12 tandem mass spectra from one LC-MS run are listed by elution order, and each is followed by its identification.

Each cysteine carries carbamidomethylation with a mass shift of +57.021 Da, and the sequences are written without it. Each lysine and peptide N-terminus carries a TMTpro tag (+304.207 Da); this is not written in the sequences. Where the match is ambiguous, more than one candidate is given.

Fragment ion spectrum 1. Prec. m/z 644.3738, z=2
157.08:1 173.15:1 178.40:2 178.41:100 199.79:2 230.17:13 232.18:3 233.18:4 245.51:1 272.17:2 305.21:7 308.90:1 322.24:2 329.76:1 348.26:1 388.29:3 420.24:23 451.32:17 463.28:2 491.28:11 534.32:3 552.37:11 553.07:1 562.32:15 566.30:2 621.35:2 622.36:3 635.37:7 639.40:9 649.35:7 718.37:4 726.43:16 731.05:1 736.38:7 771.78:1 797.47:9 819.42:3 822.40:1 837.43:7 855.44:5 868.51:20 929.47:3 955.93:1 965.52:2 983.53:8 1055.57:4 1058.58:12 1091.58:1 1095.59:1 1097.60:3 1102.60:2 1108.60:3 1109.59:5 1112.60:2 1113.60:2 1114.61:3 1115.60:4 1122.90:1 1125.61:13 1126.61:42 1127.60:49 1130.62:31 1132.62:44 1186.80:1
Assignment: DAASSTK (near certain, 99%)
Mods: only the fixed ones
Theoretical neutral mass: 1286.7327 Da
Precursor error: +0.2 ppm
Explained intensity: 31%
Protein's organism: Homo sapiens
Assignments: b1 420.24 | y6 868.51 | y1 451.32 | y4 726.43 | b3 562.32 | b2 491.28 | y2 552.37 | y3 639.40 | y5 797.47 | b4 649.35 | b5 736.38 | precursor-H2O^2+ 635.37 | whole tag 305.21 | b6 837.43 | b5-H2O 718.37 | a3 534.32 | b6-H2O 819.42 | a4 621.35 | a2 463.28

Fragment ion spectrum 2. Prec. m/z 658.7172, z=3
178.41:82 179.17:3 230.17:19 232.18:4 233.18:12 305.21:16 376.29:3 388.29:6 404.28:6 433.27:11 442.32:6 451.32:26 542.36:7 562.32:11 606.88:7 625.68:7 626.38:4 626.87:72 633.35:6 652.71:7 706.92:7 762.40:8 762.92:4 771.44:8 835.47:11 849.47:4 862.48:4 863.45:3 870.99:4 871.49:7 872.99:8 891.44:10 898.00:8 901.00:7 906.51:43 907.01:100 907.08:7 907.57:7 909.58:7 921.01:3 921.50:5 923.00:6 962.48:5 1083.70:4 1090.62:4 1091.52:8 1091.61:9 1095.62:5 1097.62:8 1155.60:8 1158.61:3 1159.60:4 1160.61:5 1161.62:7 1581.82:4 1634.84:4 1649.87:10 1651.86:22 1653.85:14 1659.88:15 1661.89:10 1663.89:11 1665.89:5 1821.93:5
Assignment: QEAEEAEKK (near certain, 99%)
Mods: only the fixed ones
Theoretical neutral mass: 1973.1251 Da
Precursor error: +2.4 ppm
Explained intensity: 20%
Protein's organism: Homo sapiens
Assignments: y1 451.32 | whole tag 305.21 | b1 433.27 | b2 562.32 | b5 891.44 | y8^2+ 771.44 | b7 1091.52 | b4 762.40 | y7^2+ 706.92 | precursor-H2O^3+ 652.71 | y4^2+ 542.36 | y5^2+ 606.88 | b3 633.35 | y2^2+ 442.32 | b6 962.48 | y4 1083.70 | a5 863.45

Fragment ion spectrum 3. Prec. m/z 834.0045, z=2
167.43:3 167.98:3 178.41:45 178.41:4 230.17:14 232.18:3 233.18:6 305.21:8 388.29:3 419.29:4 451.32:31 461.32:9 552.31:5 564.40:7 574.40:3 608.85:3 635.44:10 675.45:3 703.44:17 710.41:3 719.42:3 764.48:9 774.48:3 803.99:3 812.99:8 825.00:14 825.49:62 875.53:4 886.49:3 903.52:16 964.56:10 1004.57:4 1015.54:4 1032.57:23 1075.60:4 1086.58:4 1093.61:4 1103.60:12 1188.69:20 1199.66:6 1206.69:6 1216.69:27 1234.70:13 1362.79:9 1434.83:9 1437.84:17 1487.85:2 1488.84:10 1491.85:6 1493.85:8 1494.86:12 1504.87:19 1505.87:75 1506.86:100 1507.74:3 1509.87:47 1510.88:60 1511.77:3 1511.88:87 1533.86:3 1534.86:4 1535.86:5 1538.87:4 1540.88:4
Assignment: RIEAEEAIK (near certain, 99%)
Mods: only the fixed ones
Theoretical neutral mass: 1665.9911 Da
Precursor error: +2.0 ppm
Explained intensity: 35%
Assignments: precursor-NH3^2+ 825.49 | y1 451.32 | b8 1216.69 | b6 1032.57 | y8-H2O 1188.69 | b3 703.44 | b5 903.52 | precursor-H2O^2+ 825.00 | b7 1103.60 | y6 964.56 | y3 635.44 | y4 764.48 | b1 461.32 | whole tag 305.21 | y2 564.40 | y8 1206.69 | b8-NH3 1199.66 | b7^2+ 552.31 | y7-H2O 1075.60 | a6 1004.57 | b7-NH3 1086.58 | y7 1093.61 | b6-NH3 1015.54 | a5 875.53 | b5-NH3 886.49 | a3 675.45 | b8^2+ 608.85 | b2 574.40 | b4 774.48

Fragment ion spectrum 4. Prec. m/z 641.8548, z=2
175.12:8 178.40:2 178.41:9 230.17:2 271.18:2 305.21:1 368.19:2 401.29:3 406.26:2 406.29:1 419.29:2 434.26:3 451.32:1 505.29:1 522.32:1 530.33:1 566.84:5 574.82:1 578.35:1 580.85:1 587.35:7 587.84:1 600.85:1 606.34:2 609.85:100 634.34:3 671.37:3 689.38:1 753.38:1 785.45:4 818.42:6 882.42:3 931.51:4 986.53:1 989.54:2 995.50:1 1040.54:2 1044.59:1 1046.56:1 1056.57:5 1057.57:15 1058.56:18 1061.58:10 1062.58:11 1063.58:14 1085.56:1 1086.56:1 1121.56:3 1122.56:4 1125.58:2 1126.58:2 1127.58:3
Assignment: EATM[Oxidation]ELLR (very likely, 90%)
Mods: oxidation on M4
Theoretical neutral mass: 1281.6923 Da
Precursor error: +2.1 ppm
Explained intensity: 51%
Protein's organism: Homo sapiens
Assignments: precursor-CH4SO^2+ 609.85 | y1 175.12 | b5-CH4SO 818.42 | y7-CH4SO 785.45 | b6-CH4SO 931.51 | y3 401.29 | b5 882.42 | b1 434.26 | a1 406.26 | y2-NH3 271.18 | b3 606.34 | b2 505.29 | b4-CH4SO 689.38 | a3 578.35 | b6 995.50 | y4 530.33 | b7-CH4SO 1044.59 | b4 753.38 | whole tag 305.21

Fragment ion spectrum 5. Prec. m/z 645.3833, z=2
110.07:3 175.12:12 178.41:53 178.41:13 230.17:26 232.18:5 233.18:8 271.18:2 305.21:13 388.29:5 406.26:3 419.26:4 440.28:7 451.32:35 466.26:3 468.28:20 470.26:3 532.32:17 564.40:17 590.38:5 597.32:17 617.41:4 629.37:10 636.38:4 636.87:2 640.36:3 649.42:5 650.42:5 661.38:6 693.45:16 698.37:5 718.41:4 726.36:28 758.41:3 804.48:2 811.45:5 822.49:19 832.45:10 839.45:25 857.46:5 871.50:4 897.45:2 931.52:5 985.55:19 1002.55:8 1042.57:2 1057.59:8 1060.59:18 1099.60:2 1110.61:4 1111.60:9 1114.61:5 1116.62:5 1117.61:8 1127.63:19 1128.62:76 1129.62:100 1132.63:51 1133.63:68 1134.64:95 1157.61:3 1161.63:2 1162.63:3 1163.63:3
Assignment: NLEGNVALR (very likely, 90%)
Mods: only the fixed ones
Theoretical neutral mass: 1288.7424 Da
Precursor error: +7.5 ppm
Explained intensity: 9%
Protein's organism: Homo sapiens
Assignments: whole tag 305.21 | y1 175.12 | b5 832.45 | y6 629.37 | b7 1002.55 | b3 661.38 | b6 931.52 | b1 419.26 | precursor-H2O^2+ 636.38 | b4 718.41 | y8 871.50 | y7 758.41 | y2-NH3 271.18 | precursor-NH3^2+ 636.87

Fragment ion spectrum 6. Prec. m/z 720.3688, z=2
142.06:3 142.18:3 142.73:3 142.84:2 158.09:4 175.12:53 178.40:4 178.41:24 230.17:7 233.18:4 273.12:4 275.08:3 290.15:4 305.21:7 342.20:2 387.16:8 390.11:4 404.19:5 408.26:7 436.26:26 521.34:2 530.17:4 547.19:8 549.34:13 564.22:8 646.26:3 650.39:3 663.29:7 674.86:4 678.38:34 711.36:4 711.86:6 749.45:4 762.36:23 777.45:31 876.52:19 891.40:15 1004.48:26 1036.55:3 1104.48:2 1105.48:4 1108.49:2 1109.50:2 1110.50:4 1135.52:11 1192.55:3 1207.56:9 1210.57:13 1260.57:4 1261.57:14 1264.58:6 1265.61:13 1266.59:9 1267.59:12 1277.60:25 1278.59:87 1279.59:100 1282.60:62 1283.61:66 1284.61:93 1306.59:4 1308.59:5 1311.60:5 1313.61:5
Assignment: MIEVVCNDR (near certain, 99%)
Mods: only the fixed ones
Theoretical neutral mass: 1438.7233 Da
Precursor error: -0.2 ppm
Explained intensity: 36%
Protein's organism: Homo sapiens
Assignments: y1 175.12 | b3 678.38 | b4 777.45 | y8 1004.48 | b1 436.26 | y6 762.36 | b5 876.52 | y7 891.40 | b8 1265.61 | b2 549.34 | y3-NH3 387.16 | y4 564.22 | y4-NH3 547.19 | whole tag 305.21 | a1 408.26 | y5 663.29 | precursor-NH3^2+ 711.86 | y3 404.19 | internal CND 390.11 | y2-NH3 273.12 | y1-NH3 158.09 | a4 749.45 | precursor-H2O^2+ 711.36 | y2 290.15 | y5-NH3 646.26 | a3 650.39 | b6 1036.55 | a2 521.34 | internal IEV 342.20

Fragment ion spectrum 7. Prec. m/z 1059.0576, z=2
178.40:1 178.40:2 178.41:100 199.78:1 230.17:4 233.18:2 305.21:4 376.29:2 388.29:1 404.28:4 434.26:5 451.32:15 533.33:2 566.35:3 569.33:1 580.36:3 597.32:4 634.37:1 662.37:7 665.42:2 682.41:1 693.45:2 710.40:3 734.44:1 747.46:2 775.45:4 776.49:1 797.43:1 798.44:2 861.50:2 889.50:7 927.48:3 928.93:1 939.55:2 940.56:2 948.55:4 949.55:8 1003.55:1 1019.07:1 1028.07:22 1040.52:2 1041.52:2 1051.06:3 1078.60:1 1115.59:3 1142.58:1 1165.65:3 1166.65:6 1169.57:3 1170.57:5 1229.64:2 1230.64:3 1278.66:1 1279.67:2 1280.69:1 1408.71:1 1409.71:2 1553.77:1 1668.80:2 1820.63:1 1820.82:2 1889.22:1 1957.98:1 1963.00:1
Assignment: EYLSENEPWVDK (near certain, 99%)
Mods: only the fixed ones
Theoretical neutral mass: 2116.0974 Da
Precursor error: +1.5 ppm
Explained intensity: 18%
Protein's organism: Homo sapiens
Assignments: y1 451.32 | b1 434.26 | b2 597.32 | whole tag 305.21 | y5 948.55 | y2 566.35 | b3 710.40 | b7 1169.57 | b6 isotope 1041.52 | y3 665.42 | b6 1040.52 | a3 682.41 | b4 797.43 | a2 569.33

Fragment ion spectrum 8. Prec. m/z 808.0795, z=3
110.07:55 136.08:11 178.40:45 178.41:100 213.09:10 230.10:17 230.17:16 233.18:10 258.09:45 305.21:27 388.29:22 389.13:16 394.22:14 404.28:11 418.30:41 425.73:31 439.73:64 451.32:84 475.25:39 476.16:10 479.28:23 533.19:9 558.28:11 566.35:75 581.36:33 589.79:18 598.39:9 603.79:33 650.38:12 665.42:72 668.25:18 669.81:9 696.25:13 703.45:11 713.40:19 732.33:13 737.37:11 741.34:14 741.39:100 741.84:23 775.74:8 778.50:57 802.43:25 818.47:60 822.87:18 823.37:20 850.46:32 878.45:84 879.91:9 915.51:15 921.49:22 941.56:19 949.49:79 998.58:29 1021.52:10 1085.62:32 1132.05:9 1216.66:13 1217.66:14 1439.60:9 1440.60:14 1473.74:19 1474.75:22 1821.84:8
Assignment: LYCHAPCMSGYLVDK (near certain, 99%)
Mods: only the fixed ones
Theoretical neutral mass: 2421.2140 Da
Precursor error: +1.1 ppm
Explained intensity: 70%
Protein's organism: Homo sapiens
Assignments: b3 741.39 | y1 451.32 | b4 878.45 | b5 949.49 | y2 566.35 | y3 665.42 | b4^2+ 439.73 | y4 778.50 | imm. H 110.07 | internal PC 258.09 | b1 418.30 | b5^2+ 475.25 | b2 581.36 | b7^2+ 603.79 | y7 1085.62 | a4 850.46 | y6 998.58 | whole tag 305.21 | b10^2+ isotope 741.84 | a5 921.49 | y10 isotope 1474.75 | b11^2+ isotope 823.37 | y5 941.56 | y10 1473.74 | a3 713.40 | b11^2+ 822.87 | internal PC-CO 230.10 | internal PCM 389.13 | y8 isotope 1217.66 | b10^2+ 741.34 | b10-H2O^2+ 732.33 | internal PCMSGY 696.25 | y8 1216.66 | imm. Y 136.08 | y10^2+ 737.37 | internal PCMS 476.16 | internal PCMSG 533.19

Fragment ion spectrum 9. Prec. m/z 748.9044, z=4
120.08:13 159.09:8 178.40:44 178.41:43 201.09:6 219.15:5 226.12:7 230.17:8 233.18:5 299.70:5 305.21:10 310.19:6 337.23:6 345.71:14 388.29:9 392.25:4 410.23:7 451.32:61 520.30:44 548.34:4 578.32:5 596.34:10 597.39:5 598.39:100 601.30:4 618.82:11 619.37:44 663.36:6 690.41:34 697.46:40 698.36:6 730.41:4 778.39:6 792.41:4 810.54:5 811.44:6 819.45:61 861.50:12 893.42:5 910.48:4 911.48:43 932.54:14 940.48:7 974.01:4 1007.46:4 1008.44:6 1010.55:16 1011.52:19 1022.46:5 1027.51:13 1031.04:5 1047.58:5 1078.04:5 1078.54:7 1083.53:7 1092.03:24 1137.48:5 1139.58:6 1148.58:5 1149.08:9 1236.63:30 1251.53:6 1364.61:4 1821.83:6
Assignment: SQVAELNDDDKDDEIVFK (near certain, 99%)
Mods: only the fixed ones
Theoretical neutral mass: 2991.5858 Da
Precursor error: +0.9 ppm
Explained intensity: 57%
Protein's organism: Homo sapiens
Assignments: y2 598.39 | y1 451.32 | b5 819.45 | b3 619.37 | b2 520.30 | y3 697.46 | b4 690.41 | b14^2+ 1092.03 | b6 932.54 | imm. F 120.08 | b13^2+ 1027.51 | whole tag 305.21 | b15^2+ isotope 1149.08 | b14-NH3^2+ 1083.53 | internal AE 201.09 | b15-H2O^2+ 1139.58 | internal DDDK 778.39 | internal DDK 663.36 | b15^2+ 1148.58 | y4 810.54 | y12^2+ 1031.04 | y2^2+ 299.70 | internal DK 548.34 | b1 392.25 | y11^2+ 974.01 | internal KDDE 792.41

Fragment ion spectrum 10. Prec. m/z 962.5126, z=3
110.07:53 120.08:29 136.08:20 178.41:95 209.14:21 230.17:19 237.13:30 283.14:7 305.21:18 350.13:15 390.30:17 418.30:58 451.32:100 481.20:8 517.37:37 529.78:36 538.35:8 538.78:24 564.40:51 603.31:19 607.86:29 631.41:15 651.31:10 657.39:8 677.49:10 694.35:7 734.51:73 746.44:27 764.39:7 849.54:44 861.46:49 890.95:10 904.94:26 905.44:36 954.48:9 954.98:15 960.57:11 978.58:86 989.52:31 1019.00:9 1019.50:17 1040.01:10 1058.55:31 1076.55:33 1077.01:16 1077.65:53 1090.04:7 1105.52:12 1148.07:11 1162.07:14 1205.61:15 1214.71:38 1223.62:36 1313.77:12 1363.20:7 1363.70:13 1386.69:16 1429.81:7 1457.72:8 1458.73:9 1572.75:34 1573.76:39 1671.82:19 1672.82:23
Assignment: IVNDDQSFYADVHVEDGLIK (near certain, 99%)
Mods: only the fixed ones
Theoretical neutral mass: 2884.5104 Da
Precursor error: +1.9 ppm
Explained intensity: 80%
Protein's organism: Homo sapiens
Assignments: y1 451.32 | y6 978.58 | y4 734.51 | b1 418.30 | imm. H 110.07 | y7 1077.65 | y2 564.40 | b5 861.46 | y5 849.54 | b11 isotope 1573.76 | y8 1214.71 | b2 517.37 | b13^2+ isotope 905.44 | b8 1223.62 | b11 1572.75 | b7 1076.55 | b7-H2O 1058.55 | b6 989.52 | internal VH 237.13 | y8^2+ 607.86 | imm. F 120.08 | b4 746.44 | b13^2+ 904.94 | b12 isotope 1672.82 | internal VH-CO 209.14 | imm. Y 136.08 | b12 1671.82 | whole tag 305.21 | b15^2+ isotope 1019.50 | a1 390.30 | b9 1386.69 | b3 631.41 | internal YAD 350.13 | b8-H2O 1205.61 | b14^2+ isotope 954.98 | y9 1313.77 | y6-H2O 960.57 | y3 677.49 | b14^2+ 954.48 | b10 isotope 1458.73 | b15^2+ 1019.00 | y9^2+ 657.39 | internal HVED 481.20 | b10 1457.72

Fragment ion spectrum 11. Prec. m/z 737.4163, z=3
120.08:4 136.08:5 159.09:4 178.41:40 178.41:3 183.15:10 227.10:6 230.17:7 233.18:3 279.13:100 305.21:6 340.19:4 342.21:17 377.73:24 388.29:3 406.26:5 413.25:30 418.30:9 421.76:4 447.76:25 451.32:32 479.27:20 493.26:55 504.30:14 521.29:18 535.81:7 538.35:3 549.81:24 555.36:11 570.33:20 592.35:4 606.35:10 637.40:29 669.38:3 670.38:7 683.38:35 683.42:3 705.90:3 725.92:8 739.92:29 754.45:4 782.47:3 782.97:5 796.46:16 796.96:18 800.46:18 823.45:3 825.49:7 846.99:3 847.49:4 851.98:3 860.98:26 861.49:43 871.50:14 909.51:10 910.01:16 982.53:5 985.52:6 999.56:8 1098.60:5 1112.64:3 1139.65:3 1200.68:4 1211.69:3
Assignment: LHQAACLIQAYWK (near certain, 99%)
Mods: only the fixed ones
Theoretical neutral mass: 2209.2327 Da
Precursor error: -2.5 ppm
Explained intensity: 39%
Protein's organism: Homo sapiens
Assignments: b6^2+ 493.26 | y1 451.32 | b5^2+ 413.25 | y2 637.40 | b7^2+ 549.81 | b4^2+ 377.73 | y3 800.46 | b3^2+ 342.21 | y4 871.50 | b2 555.36 | b8^2+ 606.35 | b1 418.30 | y5 999.56 | b5 825.49 | b9^2+ 670.38 | whole tag 305.21 | b6 985.52 | y5-NH3 982.53 | imm. Y 136.08 | b7 1098.60 | imm. W 159.09 | b4 754.45 | b10^2+ 705.90 | y6 1112.64 | b3 683.42 | b8 1211.69

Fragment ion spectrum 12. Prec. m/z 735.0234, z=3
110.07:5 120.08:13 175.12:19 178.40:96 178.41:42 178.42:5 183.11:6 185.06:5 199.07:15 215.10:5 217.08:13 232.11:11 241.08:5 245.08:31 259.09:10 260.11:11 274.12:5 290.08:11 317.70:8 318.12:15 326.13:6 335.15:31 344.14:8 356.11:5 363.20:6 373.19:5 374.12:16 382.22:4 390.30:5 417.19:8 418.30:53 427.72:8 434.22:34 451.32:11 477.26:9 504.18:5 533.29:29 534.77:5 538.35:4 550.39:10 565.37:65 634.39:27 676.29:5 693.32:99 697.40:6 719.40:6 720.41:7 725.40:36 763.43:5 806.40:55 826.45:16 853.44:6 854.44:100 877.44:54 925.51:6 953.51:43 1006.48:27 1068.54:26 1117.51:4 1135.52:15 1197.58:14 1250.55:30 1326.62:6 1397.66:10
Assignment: LFCEVDEEAICVVCR (near certain, 99%)
Mods: only the fixed ones
Theoretical neutral mass: 2202.0444 Da
Precursor error: +1.8 ppm
Explained intensity: 77%
Protein's organism: Homo sapiens
Assignments: b4 854.44 | y5 693.32 | b2 565.37 | y6 806.40 | y7 877.44 | b1 418.30 | b5 953.51 | b3 725.40 | y3 434.22 | internal DE 245.08 | y2 335.15 | y10 1250.55 | y4 533.29 | y8 1006.48 | b6 1068.54 | y1 175.12 | a4 826.45 | internal DEE 374.12 | y2-NH3 318.12 | y9 1135.52 | b7 1197.58 | internal DE-CO 217.08 | imm. F 120.08 | internal CE 290.08 | internal CV-CO 232.11 | internal CV 260.11 | b9 1397.66 | internal EE 259.09 | internal EVD 344.14 | y3-NH3 417.19 | internal EVD-H2O 326.13 | b8 1326.62 | a5 925.51 | a3 697.40 | a1 390.30 | internal DEE-H2O 356.11 | internal EE-H2O 241.08 | internal VD 215.10 | y5-NH3 676.29 | internal IC 274.12 | internal CEVD 504.18 | internal ICV 373.19 | y9-H2O 1117.51

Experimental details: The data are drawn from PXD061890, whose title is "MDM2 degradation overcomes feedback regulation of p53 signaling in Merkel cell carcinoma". The material is from Homo sapiens. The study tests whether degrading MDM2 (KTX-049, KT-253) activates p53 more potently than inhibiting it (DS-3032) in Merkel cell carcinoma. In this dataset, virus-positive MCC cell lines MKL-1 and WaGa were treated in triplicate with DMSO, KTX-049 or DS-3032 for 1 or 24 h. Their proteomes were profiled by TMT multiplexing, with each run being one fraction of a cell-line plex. Cleaved with trypsin. Run on Orbitrap Fusion Lumos, fragmented with HCD.